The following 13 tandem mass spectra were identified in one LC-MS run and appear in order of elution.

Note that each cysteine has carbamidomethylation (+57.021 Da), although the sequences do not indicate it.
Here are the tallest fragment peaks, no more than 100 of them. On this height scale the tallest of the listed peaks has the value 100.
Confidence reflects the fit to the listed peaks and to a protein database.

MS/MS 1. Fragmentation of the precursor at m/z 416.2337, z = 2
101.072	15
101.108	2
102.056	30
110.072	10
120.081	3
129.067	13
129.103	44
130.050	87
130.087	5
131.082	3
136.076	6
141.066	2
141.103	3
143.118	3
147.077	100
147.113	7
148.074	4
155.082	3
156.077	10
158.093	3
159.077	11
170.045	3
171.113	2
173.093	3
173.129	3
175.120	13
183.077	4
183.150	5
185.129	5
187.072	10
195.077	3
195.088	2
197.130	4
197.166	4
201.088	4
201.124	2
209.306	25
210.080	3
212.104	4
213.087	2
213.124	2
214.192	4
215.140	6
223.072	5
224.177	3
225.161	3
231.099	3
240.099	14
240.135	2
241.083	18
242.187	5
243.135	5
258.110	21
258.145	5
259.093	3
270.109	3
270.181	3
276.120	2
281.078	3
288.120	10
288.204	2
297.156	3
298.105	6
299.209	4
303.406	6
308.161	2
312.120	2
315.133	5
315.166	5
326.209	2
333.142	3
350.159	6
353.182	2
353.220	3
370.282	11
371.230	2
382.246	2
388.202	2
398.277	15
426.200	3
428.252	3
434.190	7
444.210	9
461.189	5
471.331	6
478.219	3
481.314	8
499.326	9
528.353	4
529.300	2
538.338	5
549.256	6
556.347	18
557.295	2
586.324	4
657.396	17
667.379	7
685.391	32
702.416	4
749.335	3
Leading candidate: KLGVTGEQ
Confidence in the match: 0.99
Other candidates: none found
Share of listed intensity explained: 61%
Backbone bonds with an ion: 6 of 7
Neutral mass: 830.453 Da
Residues whose order the peaks leave open: K1-L2
Marked peaks:
imm. Q	101.072
a1	101.108
imm. E	102.056
y1-H2O	129.067
y1-NH3	130.050
internal TG-CO	131.082
internal TG-H2O	141.066
internal LG-CO	143.118
y1	147.077
internal TG	159.077
internal LG	171.113
internal VT-CO	173.129
internal GE	187.072
internal VT	201.124
a2	214.192
b2-H2O	224.177
b2-NH3	225.161
internal GVT-H2O	240.135
b2	242.187
y2-H2O	258.110
internal GVT	258.145
y2-NH3	259.093
internal TGE-H2O	270.109
internal LGV	270.181
y2	276.120
internal TGE	288.120
b3	299.209
y3-H2O	315.133
internal GVTG	315.166
y3	333.142
a4	370.282
internal LGVT	371.230
b4	398.277
y4	434.190
a5	471.331
b5-H2O	481.314
b5	499.326
a6	528.353
b6-H2O	538.338
b6	556.347
a7	657.396
b7-H2O	667.379
b7	685.391
Looks chimeric with: EQLEAEAQGHH/3 at m/z 416.86, with y1 156.077, y3 350.159, y4 478.219, y5 549.256, y7 749.335

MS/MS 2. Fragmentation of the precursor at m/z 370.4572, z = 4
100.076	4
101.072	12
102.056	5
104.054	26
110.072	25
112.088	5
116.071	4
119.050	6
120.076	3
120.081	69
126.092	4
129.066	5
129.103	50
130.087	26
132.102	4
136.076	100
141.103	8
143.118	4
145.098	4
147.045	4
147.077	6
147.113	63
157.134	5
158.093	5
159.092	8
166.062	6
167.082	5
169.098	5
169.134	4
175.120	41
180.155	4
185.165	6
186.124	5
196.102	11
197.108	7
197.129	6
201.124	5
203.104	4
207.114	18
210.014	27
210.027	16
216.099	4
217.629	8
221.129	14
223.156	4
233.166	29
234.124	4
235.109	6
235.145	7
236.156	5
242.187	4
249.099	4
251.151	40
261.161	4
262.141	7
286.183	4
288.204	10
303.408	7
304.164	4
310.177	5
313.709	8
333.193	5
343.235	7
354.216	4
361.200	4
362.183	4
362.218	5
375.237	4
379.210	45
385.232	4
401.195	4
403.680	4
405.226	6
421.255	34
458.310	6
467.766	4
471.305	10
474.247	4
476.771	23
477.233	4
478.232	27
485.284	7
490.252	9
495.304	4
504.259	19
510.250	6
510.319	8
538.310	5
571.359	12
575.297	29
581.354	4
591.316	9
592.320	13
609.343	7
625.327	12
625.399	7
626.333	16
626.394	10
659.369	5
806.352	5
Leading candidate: LHQMQTNVRPVR
Confidence in the match: 0.99
Other candidates: none found
Share of listed intensity explained: 26%
Backbone bonds with an ion: 7 of 11
Neutral mass: 1477.800 Da
Residues whose order the peaks leave open: L1-H2, T6-N7, V8-R9, P10-V11
Marked peaks:
imm. Q	101.072
imm. M	104.054
imm. H	110.072
imm. R-NH3	112.088
y1-NH3	158.093
y1	175.120
y3²⁺	186.124
a2	223.156
b2	251.151
y5²⁺	313.709
y3-NH3	354.216
b3-H2O	361.200
b3-NH3	362.183
y6-NH3²⁺	362.218
b3	379.210
y7²⁺	421.255
y8-NH3²⁺	476.771
y8²⁺	485.284
b4	510.250
y4-NH3	510.319

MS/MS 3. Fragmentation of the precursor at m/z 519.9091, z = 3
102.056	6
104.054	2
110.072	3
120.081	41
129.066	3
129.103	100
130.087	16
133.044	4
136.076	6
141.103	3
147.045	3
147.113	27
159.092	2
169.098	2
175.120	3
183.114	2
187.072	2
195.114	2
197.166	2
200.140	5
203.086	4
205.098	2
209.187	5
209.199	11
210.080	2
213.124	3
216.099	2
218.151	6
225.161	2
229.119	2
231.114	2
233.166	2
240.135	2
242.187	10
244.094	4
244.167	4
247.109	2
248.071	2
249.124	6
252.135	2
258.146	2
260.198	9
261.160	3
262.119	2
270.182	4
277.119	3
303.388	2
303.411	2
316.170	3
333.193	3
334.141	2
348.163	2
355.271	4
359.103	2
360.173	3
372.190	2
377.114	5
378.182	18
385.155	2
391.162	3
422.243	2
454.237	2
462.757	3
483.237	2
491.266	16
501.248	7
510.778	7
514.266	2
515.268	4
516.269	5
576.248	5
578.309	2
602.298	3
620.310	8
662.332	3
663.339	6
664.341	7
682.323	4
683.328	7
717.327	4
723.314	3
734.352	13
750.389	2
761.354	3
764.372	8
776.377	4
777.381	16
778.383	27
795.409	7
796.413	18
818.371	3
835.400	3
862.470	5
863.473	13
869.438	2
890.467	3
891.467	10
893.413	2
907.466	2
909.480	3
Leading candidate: AKCSEFTNEICAK
Confidence in the match: 0.99
Other candidates: none found
Share of listed intensity explained: 47%
Backbone bonds with an ion: 10 of 12
Neutral mass: 1556.705 Da
Residues whose order the peaks leave open: A1-K2, S4-E5
Marked peaks:
imm. E	102.056
imm. F	120.081
y1-H2O	129.103
y1-NH3	130.087
imm. C(cam)	133.044
y1	147.113
b2-NH3	183.114
b2	200.140
y2	218.151
internal CSE-H2O	359.103
b3	360.173
internal CSE	377.114
y3	378.182
y4	491.266
b5	576.248
y5-H2O	602.298
y5	620.310
y6-NH3	717.327
b6	723.314
y6	734.352
y7-NH3	818.371
y7	835.400

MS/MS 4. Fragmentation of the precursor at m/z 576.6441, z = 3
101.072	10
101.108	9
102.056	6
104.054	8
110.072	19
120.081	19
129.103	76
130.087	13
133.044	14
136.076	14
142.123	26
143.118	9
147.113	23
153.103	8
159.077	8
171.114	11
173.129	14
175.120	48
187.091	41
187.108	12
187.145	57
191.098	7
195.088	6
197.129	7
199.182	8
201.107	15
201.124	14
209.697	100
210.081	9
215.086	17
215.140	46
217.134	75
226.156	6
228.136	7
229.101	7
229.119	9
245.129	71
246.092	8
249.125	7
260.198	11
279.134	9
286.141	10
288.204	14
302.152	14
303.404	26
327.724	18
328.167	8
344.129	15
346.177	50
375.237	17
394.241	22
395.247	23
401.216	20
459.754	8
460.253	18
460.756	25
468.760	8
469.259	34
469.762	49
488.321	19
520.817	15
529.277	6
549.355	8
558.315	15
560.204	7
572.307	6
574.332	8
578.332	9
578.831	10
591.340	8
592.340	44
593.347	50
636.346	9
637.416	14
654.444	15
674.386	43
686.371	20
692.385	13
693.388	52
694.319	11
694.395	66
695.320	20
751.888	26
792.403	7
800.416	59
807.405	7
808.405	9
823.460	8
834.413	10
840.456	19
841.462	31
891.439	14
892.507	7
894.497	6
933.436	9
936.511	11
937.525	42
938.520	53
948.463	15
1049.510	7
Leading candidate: KPMTDDVTGEPLIRR
Confidence in the match: 0.90
Other candidates: none found
Share of listed intensity explained: 13%
Backbone bonds with an ion: 7 of 14
Neutral mass: 1726.910 Da
Residues whose order the peaks leave open: T4-D5, V7-E10, P11-R14
Marked peaks:
a1	101.108
imm. E	102.056
imm. M	104.054
y1	175.120
b2	226.156
y5²⁺	327.724
y9²⁺	520.817
y10²⁺	578.332
y10²⁺ 13C	578.831
y5-NH3	637.416
y5	654.444
y12²⁺	686.371
y13²⁺	751.888
y14²⁺	800.416

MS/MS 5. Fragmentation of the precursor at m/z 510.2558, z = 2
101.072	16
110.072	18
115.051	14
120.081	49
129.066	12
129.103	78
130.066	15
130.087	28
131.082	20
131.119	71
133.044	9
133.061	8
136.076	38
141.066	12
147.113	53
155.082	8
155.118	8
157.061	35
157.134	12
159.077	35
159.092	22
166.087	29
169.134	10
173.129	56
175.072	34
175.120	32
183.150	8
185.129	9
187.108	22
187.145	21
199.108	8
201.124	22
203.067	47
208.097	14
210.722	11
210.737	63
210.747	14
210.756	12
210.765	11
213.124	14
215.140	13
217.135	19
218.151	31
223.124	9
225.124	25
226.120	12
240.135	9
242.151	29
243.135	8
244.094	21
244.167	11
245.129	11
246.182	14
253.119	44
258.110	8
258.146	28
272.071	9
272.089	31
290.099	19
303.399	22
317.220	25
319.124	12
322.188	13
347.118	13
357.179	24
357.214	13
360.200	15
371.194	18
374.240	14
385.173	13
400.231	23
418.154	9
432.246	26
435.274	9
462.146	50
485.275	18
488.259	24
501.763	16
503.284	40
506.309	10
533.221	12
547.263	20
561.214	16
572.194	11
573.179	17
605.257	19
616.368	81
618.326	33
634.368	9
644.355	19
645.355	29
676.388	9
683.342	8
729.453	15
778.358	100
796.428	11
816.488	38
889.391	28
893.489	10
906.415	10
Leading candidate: LQCWDVAK
Confidence in the match: 0.99
Other candidates: none found
Share of listed intensity explained: 24%
Backbone bonds with an ion: 7 of 7
Neutral mass: 1018.497 Da
Residues whose order the peaks leave open: none
Marked peaks:
imm. Q	101.072
y1-H2O	129.103
y1-NH3	130.087
imm. C(cam)	133.044
y1	147.113
imm. W	159.092
y2-NH3	201.124
y2	218.151
b2-NH3	225.124
b2	242.151
y3	317.220
y4	432.246
y5	618.326
y6	778.358
y7-NH3	889.391
y7	906.415

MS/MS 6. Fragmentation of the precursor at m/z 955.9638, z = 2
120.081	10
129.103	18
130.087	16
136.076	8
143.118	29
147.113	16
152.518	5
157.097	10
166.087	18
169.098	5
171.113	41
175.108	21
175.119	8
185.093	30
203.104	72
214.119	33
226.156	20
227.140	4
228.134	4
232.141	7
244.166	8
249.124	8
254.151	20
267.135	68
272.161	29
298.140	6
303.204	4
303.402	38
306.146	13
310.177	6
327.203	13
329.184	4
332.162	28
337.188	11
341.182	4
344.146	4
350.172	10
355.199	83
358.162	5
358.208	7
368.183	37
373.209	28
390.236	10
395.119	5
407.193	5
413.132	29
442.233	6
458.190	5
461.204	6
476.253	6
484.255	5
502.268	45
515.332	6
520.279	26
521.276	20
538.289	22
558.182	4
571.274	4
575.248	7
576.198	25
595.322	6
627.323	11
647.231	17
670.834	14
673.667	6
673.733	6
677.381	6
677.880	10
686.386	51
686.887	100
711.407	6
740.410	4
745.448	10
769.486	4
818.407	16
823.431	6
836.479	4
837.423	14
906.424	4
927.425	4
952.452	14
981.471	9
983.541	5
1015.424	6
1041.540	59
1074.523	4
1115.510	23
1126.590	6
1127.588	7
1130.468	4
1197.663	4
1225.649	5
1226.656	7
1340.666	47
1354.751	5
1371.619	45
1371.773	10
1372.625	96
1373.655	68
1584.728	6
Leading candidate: VNIDEPKYDQNSYLGR
Confidence in the match: 0.90
Other candidates: none found
Share of listed intensity explained: 12%
Backbone bonds with an ion: 11 of 15
Neutral mass: 1909.913 Da
Residues whose order the peaks leave open: P6-K7, Q10-N11, S12-L14
Marked peaks:
imm. Y	136.076
y1	175.119
b2	214.119
y2	232.141
b3-NH3	310.177
b3	327.203
b4	442.233
b5	571.274
y5	595.322
y11²⁺	670.834
y7	837.423
y15²⁺	906.424
y8	952.452
b9	1074.523
y9	1115.510
y11	1340.666
y13	1584.728

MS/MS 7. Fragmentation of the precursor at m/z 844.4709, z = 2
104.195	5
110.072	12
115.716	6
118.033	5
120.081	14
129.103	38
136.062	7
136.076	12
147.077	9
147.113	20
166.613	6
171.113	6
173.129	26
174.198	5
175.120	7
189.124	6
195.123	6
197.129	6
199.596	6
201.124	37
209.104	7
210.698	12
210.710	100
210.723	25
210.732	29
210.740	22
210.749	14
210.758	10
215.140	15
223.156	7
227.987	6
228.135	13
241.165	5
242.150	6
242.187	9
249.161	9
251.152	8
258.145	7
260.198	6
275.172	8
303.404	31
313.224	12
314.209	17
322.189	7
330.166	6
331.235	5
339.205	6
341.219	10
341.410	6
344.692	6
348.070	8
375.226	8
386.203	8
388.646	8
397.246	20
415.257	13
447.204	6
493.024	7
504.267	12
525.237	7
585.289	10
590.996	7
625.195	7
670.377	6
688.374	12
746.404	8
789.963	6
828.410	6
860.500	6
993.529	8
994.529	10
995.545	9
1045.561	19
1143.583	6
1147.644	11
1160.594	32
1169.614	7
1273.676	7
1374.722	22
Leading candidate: SIITLDGNKLTQEQK
Confidence in the match: 0.99
Other candidates: none found
Share of listed intensity explained: 30%
Backbone bonds with an ion: 8 of 14
Neutral mass: 1686.927 Da
Residues whose order the peaks leave open: S1-I2, G7-K9, L10-E13
Marked peaks:
y1-H2O	129.103
y1	147.113
a2	173.129
b2	201.124
y2-NH3	258.145
y2	275.172
b3	314.209
internal TLD	330.166
y3-H2O	386.203
b4-H2O	397.246
b4	415.257
y6	746.404
y9	1045.561
y10	1160.594
y11	1273.676
y12	1374.722

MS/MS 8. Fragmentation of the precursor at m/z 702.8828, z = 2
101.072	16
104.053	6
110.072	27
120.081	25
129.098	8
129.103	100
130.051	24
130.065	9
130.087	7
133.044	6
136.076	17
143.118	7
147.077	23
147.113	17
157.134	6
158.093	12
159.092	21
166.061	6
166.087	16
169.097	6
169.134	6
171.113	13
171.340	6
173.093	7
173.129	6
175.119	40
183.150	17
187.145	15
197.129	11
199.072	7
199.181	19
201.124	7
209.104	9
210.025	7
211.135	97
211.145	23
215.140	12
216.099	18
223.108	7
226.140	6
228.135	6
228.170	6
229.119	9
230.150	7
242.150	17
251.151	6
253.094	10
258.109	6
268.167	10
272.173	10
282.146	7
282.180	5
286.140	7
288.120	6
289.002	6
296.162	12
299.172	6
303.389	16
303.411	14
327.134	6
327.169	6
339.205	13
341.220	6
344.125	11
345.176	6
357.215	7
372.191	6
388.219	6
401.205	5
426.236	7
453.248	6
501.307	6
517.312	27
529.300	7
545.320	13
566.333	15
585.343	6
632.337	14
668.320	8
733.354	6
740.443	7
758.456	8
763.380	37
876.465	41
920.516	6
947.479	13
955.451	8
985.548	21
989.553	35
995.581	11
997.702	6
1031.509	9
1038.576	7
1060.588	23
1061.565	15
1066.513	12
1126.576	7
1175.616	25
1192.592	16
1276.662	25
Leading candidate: KTDALLMDTLQR
Confidence in the match: 0.99
Other candidates: none found
Share of listed intensity explained: 25%
Backbone bonds with an ion: 9 of 11
Neutral mass: 1403.751 Da
Residues whose order the peaks leave open: T9-Q11
Marked peaks:
imm. Q	101.072
imm. M	104.053
y1-NH3	158.093
y1	175.119
b2	230.150
internal TDA	288.120
b3-H2O	327.169
b3	345.176
internal TDAL	401.205
a5	501.307
y4	517.312
b5	529.300
y5	632.337
y6	763.380
y7	876.465
y8	989.553
y9	1060.588
y10	1175.616
y11	1276.662

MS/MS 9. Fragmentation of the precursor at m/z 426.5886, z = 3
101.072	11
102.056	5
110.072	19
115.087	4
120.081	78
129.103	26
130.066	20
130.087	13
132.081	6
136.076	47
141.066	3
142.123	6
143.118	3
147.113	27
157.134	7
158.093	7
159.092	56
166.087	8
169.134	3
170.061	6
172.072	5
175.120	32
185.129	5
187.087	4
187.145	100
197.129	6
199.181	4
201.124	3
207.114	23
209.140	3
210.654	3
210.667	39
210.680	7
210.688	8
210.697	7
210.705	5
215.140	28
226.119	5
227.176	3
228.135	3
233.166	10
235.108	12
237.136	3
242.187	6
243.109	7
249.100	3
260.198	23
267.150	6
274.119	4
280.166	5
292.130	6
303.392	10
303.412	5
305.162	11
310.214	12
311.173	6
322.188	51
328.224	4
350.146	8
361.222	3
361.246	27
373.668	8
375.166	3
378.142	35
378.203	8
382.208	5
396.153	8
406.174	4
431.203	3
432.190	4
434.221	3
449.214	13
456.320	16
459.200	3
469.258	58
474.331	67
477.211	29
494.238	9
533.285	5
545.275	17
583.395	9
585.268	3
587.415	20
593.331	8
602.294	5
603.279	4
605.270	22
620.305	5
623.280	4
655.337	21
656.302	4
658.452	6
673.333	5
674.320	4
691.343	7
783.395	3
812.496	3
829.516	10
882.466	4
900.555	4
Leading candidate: TIYAGNAILTLK
Confidence in the match: 0.99
Other candidates: none found
Share of listed intensity explained: 38%
Backbone bonds with an ion: 9 of 11
Neutral mass: 1276.744 Da
Residues whose order the peaks leave open: T1-I2, G5-N6
Marked peaks:
y1-H2O	129.103
y1-NH3	130.087
imm. Y	136.076
y1	147.113
a2	187.145
b2-H2O	197.129
b2	215.140
y2-H2O	242.187
internal AGN	243.109
y2	260.198
internal YAG	292.130
internal ILT-H2O	310.214
internal ILT	328.224
y3	361.246
b3	378.203
internal YAGN	406.174
y4-H2O	456.320
y4	474.331
y5	587.415
b6-H2O	602.294
b6-NH3	603.279
b6	620.305
y6	658.452
b7-H2O	673.333
b7-NH3	674.320
b7	691.343
y8-NH3	812.496
y8	829.516
y9	900.555

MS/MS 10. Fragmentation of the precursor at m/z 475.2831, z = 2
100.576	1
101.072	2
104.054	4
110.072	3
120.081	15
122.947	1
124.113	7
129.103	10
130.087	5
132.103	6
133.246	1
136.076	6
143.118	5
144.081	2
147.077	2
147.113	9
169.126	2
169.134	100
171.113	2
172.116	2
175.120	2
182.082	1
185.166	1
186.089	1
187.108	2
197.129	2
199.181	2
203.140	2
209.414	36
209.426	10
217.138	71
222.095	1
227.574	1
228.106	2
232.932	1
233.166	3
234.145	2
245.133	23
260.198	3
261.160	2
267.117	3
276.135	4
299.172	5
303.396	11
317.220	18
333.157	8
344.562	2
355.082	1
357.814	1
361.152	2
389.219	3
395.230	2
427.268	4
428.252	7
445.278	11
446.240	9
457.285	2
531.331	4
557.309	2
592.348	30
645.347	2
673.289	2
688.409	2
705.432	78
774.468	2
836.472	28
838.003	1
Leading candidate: LMLFQGLK
Confidence in the match: 0.99
Other candidates: none found
Share of listed intensity explained: 60%
Backbone bonds with an ion: 7 of 7
Neutral mass: 948.552 Da
Residues whose order the peaks leave open: none
Marked peaks:
imm. Q	101.072
imm. M	104.054
imm. F	120.081
y1-H2O	129.103
y1-NH3	130.087
internal GL-CO	143.118
y1	147.113
internal GL	171.113
internal QG	186.089
a2	217.138
internal LF-CO	233.166
b2	245.133
y2	260.198
internal LF	261.160
internal FQ	276.135
internal QGL	299.172
y3	317.220
internal FQG	333.157
internal LFQ	389.219
y4-H2O	427.268
y4-NH3	428.252
y4	445.278
internal LFQG	446.240
y5	592.348
y6-NH3	688.409
y6	705.432
y7	836.472

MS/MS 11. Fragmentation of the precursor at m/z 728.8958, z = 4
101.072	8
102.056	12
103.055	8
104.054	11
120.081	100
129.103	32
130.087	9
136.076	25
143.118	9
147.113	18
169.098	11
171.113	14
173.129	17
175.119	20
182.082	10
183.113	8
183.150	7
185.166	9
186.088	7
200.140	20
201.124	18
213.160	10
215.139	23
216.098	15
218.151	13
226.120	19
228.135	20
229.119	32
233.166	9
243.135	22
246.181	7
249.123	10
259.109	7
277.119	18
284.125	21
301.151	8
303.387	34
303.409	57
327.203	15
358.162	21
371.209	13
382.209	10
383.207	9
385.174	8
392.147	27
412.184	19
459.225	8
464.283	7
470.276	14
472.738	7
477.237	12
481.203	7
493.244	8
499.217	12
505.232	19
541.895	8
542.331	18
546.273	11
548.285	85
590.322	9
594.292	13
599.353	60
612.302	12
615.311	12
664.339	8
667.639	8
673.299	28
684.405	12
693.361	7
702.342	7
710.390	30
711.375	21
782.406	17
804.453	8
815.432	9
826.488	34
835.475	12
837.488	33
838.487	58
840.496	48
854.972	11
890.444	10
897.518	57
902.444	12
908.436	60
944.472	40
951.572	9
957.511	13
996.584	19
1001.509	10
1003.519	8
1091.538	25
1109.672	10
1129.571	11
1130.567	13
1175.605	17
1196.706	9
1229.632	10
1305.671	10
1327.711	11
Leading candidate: SQGKDVSIEFLTPADQSLVAVQGPQVAK
Confidence in the match: 0.99
Other candidates: none found
Share of listed intensity explained: 40%
Backbone bonds with an ion: 17 of 27
Neutral mass: 2911.554 Da
Residues whose order the peaks leave open: S1-Q2, G3-V6, P13-Q16, V21-Q22, P24-V26
Marked peaks:
imm. Q	101.072
imm. E	102.056
imm. F	120.081
y1-H2O	129.103
y1-NH3	130.087
y1	147.113
y2-H2O	200.140
y2-NH3	201.124
b2	216.098
y2	218.151
internal PAD	284.125
internal GKD	301.151
internal VQGP	382.209
b4-H2O	383.207
internal TPAD	385.174
internal PADQ	412.184
b9²⁺	472.738
internal SIEF	477.237
b5-NH3	499.217
y5	542.331
b10²⁺	546.273
y6	599.353
internal PADQSL	612.302
b6	615.311
b7	702.342
y7-NH3	710.390
b8	815.432
y8	826.488
y17²⁺	854.972
y9	897.518
b17²⁺	902.444
b9	944.472
y10	996.584
b10	1091.538
y11	1109.672
y12	1196.706
b12	1305.671

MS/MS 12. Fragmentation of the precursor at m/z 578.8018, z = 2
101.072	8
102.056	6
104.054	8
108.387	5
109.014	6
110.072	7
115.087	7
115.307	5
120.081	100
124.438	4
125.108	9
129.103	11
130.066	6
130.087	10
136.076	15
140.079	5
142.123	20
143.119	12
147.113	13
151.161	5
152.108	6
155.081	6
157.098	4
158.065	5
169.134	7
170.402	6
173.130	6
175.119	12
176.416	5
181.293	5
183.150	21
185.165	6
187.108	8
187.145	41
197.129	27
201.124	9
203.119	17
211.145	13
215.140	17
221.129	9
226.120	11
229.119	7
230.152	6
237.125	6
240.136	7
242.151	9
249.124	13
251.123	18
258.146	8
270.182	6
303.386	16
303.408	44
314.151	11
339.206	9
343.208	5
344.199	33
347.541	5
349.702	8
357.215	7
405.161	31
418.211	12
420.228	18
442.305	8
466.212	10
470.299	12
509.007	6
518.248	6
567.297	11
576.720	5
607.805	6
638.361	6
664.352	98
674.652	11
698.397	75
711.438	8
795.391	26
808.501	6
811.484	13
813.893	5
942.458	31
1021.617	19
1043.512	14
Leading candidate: LTFMPFCIK
Confidence in the match: 0.99
Other candidates: none found
Share of listed intensity explained: 43%
Backbone bonds with an ion: 7 of 8
Neutral mass: 1155.589 Da
Residues whose order the peaks leave open: C7-I8
Marked peaks:
imm. M	104.054
imm. F	120.081
y1-H2O	129.103
y1-NH3	130.087
y1	147.113
a2	187.145
b2-H2O	197.129
b2	215.140
b3-H2O	344.199
internal PFC	405.161
y3	420.228
internal PFCI	518.248
y4	567.297
y5	664.352
y6	795.391
y7	942.458
y8	1043.512

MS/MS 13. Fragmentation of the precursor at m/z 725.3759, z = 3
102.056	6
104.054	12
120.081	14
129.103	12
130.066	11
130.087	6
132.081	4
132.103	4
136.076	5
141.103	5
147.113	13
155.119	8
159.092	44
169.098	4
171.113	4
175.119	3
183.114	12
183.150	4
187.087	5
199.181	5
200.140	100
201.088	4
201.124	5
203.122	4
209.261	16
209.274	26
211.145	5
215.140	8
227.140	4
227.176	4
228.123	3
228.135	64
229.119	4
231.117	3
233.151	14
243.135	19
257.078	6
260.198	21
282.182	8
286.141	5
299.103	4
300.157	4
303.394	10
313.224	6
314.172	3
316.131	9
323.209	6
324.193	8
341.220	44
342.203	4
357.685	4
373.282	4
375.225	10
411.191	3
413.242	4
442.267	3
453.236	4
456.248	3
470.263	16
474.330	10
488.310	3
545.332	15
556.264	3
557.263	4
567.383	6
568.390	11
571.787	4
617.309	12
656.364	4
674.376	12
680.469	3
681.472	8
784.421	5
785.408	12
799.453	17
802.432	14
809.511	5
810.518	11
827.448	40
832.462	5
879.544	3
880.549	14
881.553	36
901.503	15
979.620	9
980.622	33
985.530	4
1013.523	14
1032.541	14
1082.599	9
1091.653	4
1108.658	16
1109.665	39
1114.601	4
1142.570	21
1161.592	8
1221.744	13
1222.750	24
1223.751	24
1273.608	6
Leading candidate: LREMSPLWEMVQEGIDLK
Confidence in the match: 0.99
Other candidates: none found
Share of listed intensity explained: 31%
Backbone bonds with an ion: 13 of 17
Neutral mass: 2173.106 Da
Residues whose order the peaks leave open: L1-S5
Marked peaks:
imm. E	102.056
imm. M	104.054
y1-H2O	129.103
y1-NH3	130.087
y1	147.113
imm. W	159.092
y2	260.198
internal GID	286.141
b5-H2O²⁺	300.157
internal IDL	342.203
b6²⁺	357.685
y3	375.225
y4	488.310
y5	545.332
b9²⁺	571.787
b5	617.309
y6-H2O	656.364
y6	674.376
y7-H2O	784.421
y7-NH3	785.408
a7	799.453
y7	802.432
b7	827.448
y8	901.503
a8	985.530
b8	1013.523
y9	1032.541
b9	1142.570
y10	1161.592
b10	1273.608

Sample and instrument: Organism(s): Drosophila melanogaster. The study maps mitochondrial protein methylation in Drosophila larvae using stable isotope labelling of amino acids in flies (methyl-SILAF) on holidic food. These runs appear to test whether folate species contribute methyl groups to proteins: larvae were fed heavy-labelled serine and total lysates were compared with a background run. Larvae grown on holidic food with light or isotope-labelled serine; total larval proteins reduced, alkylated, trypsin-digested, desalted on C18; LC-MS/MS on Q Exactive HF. The digest was prepared with trypsin. Tandem mass spectra were obtained by HCD.